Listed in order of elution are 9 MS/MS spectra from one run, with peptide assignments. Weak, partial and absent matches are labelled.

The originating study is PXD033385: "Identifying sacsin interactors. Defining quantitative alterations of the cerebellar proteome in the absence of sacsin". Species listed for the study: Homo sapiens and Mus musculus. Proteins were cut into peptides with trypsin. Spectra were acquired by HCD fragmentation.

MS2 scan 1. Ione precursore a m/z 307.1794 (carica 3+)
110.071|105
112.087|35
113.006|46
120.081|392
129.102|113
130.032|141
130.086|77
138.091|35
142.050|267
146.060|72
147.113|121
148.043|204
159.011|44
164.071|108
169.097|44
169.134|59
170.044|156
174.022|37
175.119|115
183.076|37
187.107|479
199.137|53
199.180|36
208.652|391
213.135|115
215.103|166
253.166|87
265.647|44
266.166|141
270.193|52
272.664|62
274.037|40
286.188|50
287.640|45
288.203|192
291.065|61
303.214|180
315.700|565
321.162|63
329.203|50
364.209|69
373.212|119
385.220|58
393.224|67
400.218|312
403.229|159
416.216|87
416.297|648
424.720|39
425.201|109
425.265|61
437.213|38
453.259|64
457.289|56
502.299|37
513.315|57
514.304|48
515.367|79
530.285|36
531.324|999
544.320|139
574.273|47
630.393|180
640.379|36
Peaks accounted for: 531.32 = y4+ | 416.30 = y3+ | 315.70 = y5++ | 208.65 = y3++ | 288.20 = y2+ | 630.39 = y5+ | 266.17 = y4++ | 175.12 = y1+ | 513.32 = y4-H2O+ | 270.19 = y2-H2O+ | 112.09 = R-NH3 immonium
ID: KC(cam)VDKIR at M+1
Confidence in the match: firm, 98%
Could also be: none close

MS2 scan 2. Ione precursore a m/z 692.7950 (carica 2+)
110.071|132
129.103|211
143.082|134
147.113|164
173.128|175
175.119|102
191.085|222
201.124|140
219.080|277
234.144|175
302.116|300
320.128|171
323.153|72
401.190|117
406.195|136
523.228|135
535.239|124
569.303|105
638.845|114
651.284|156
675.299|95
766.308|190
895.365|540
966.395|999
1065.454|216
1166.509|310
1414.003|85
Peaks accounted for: 966.40 = y9+ | 895.37 = y8+ | 1166.51 = y11+ | 302.12 = b3-H2O+ | 219.08 = b2+ | 191.09 = a2+ | 1065.45 = y10+ | 766.31 = y7+ | 173.13 = TV-CO internal | 320.13 = b3+ | 651.28 = y6+ | 201.12 = TV internal | 523.23 = y5+ | 401.19 = b4-H2O+ | 175.12 = y1+
ID: SMTVAEDQSASCR
Confidence in the match: firm, 99%
Could also be: none close

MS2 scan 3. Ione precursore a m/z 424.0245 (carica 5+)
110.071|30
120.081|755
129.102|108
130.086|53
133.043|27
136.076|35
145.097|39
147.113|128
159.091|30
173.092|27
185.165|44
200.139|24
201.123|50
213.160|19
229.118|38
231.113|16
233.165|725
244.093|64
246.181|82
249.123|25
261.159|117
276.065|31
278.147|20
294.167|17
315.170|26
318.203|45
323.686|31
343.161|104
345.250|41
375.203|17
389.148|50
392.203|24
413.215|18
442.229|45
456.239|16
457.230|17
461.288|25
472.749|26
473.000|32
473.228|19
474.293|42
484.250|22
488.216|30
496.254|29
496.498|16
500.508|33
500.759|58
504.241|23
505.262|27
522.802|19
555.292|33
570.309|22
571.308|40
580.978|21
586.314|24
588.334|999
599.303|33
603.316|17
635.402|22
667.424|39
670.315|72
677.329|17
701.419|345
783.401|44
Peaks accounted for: -
ID: none found

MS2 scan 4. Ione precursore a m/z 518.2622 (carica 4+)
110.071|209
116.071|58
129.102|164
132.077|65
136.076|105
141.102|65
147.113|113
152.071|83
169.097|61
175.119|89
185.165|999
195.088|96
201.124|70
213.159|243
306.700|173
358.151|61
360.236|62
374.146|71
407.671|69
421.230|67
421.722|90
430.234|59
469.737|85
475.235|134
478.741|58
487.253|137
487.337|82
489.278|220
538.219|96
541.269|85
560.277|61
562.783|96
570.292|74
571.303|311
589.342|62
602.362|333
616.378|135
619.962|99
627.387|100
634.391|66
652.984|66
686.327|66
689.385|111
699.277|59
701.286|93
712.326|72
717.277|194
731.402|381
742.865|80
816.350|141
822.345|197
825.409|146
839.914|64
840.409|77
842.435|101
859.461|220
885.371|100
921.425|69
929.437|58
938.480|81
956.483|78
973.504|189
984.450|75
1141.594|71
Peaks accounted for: -
ID: none found

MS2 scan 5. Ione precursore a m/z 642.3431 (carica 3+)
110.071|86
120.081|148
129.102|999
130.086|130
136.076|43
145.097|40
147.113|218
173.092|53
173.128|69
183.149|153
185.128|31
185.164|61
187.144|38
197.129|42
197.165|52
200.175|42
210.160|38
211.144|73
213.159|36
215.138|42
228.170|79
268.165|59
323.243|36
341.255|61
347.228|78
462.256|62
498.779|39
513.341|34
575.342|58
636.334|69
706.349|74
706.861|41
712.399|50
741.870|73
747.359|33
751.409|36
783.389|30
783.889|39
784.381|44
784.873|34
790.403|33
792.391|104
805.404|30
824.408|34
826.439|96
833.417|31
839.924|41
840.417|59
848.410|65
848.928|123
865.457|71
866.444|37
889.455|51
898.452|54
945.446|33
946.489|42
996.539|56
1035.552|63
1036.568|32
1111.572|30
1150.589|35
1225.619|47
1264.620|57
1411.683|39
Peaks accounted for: 129.10 = y1-H2O+ | 147.11 = y1+ | 120.08 = F immonium | 130.09 = y1-NH3+ | 826.44 = y7+ | 110.07 = H immonium | 228.17 = b2+ | 347.23 = y3+ | 211.14 = b2-NH3+ | 636.33 = precursor-H2O+++ | 462.26 = y4+ | 341.26 = b3+ | 840.42 = y15-H2O++ | 575.34 = y5+ | 712.40 = y6+ | 200.18 = a2+ | 783.89 = y14-H2O++ | 210.16 = b2-H2O+ | 323.24 = b3-H2O+ | 824.41 = b15-H2O++ | 513.34 = b5+ | 833.42 = b15++
ID: KVITAFND(-h2o)DLNHLDSLK
Confidence in the match: tentative, 40%
Could also be: KVITAFNDD(-h2o)LNHLDSLK (speculative, 35%); KVIT(-h2o)AFNDDLNHLDSLK (speculative, 10%)
Positional isomers that this scan does not fully resolve.

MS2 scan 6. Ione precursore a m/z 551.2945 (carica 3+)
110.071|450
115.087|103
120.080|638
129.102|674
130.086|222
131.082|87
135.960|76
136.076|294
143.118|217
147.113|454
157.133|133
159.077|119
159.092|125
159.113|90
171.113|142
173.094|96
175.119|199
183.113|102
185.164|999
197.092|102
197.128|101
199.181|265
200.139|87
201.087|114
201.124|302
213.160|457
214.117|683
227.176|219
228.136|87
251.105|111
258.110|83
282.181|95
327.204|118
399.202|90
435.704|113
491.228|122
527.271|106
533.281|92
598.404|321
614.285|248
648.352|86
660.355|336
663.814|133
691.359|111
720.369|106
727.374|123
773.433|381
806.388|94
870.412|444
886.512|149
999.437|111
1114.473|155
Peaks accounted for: 185.16 = a2+ | 129.10 = y1-H2O+ | 213.16 = b2+ | 147.11 = y1+ | 110.07 = H immonium | 870.41 = y7+ | 201.12 = y2-NH3+ | 614.29 = y10++ | 130.09 = y1-NH3+ | 1114.47 = y9+ | 663.81 = y11++ | 159.09 = W immonium | 491.23 = y8-H2O++ | 435.70 = y7++ | 999.44 = y8+ | 720.37 = y12++ | 200.14 = y2-H2O+
ID: VLLVIDEPHTDW(ox)AK
Confidence in the match: tentative, 50%
Could also be: VLLVIDEPH(ox)TDWAK (speculative, 15%); VLLVIDEP(ox)HTDWAK (speculative, 10%)
Positional isomers that this scan does not fully resolve.

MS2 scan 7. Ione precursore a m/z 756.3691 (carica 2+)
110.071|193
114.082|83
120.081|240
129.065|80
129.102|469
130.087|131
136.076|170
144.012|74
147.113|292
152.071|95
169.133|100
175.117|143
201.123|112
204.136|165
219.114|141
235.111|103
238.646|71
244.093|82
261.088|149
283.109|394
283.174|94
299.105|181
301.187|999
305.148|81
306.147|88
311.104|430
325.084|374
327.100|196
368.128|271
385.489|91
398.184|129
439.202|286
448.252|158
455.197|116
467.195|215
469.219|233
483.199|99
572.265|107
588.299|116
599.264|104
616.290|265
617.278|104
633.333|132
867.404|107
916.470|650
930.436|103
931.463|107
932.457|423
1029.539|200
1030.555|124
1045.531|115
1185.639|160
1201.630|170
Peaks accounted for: 301.19 = y3+ | 129.10 = y1-H2O+ | 311.10 = b2+ | 932.46 = y8+ | 283.11 = a2+ | 147.11 = y1+ | 439.20 = a4+ | 368.13 = b3+ | 120.08 = F immonium | 467.20 = b4+ | 1201.63 = y11+ | 136.08 = Y immonium | 204.14 = y2+ | 448.25 = y4+ | 219.11 = AF internal | 633.33 = y6+ | 130.09 = y1-NH3+ | 1045.53 = y9+ | 283.17 = y3-H2O+
ID: M(ox)YGVLPW(ox)NAFPGK
Confidence in the match: tentative, 60%
Could also be: M(ox)YGVLP(ox)WNAFPGK (speculative, 15%)
Positional isomers that this scan does not fully resolve.

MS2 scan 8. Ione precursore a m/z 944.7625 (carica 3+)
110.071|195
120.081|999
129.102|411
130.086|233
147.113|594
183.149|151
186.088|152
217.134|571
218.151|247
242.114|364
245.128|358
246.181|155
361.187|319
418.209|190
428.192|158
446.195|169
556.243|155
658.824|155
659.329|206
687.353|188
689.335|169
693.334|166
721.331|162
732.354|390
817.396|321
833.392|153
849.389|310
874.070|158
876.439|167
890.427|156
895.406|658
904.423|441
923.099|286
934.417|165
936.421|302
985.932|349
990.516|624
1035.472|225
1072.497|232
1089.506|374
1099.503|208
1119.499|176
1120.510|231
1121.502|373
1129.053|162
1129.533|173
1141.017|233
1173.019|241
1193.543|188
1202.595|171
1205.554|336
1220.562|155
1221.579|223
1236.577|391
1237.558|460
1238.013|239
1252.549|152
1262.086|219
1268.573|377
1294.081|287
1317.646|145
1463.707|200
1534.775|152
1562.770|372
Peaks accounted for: 120.08 = F immonium | 895.41 = y15-H2O++ | 147.11 = y1+ | 217.13 = a2+ | 1237.56 = y20++ | 129.10 = y1-H2O+ | 245.13 = b2+ | 985.93 = y16++ | 1294.08 = y21++ | 923.10 = precursor-CH4SO+++ | 1173.02 = y19++ | 1141.02 = y19-CH4SO++ | 130.09 = y1-NH3+ | 1120.51 = b9-CH4SO+ | 1035.47 = y17++ | 1262.09 = y21-CH4SO++ | 1099.50 = y18++ | 693.33 = y12++ | 246.18 = y2+
ID: FPLEM(ox)QVYC(cam)FDADRFSSFEEAVK at M+1
Confidence in the match: good, 90%
Could also be: none close

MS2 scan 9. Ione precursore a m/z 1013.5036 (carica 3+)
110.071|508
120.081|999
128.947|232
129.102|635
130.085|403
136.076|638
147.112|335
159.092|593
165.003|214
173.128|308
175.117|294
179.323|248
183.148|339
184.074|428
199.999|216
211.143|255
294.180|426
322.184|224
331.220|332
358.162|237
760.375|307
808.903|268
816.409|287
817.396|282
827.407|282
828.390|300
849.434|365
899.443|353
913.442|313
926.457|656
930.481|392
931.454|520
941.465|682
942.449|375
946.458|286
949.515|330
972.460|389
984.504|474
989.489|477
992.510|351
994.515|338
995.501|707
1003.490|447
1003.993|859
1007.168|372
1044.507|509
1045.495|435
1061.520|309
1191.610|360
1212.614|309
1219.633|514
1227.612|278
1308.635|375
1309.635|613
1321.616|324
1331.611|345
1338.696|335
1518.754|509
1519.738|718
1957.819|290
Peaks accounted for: 120.08 = F immonium | 1519.74 = b13+ | 926.46 = b8+ | 136.08 = Y immonium | 1309.64 = y10+ 13C | 159.09 = W immonium | 931.45 = y7+ | 1219.63 = b11+ | 1044.51 = y8+ | 1518.75 = y12+ | 294.18 = PPV internal | 1308.64 = y10+ | 1007.17 = precursor-H2O+++ | 913.44 = y7-H2O+ | 760.38 = b13++ | 175.12 = y1+ | 816.41 = y6+ | 808.90 = b14++
ID: SYAFRGPFPPVWNPITYLDNNNLWR at M+1
Confidence in the match: fair, 80%
Could also be: none close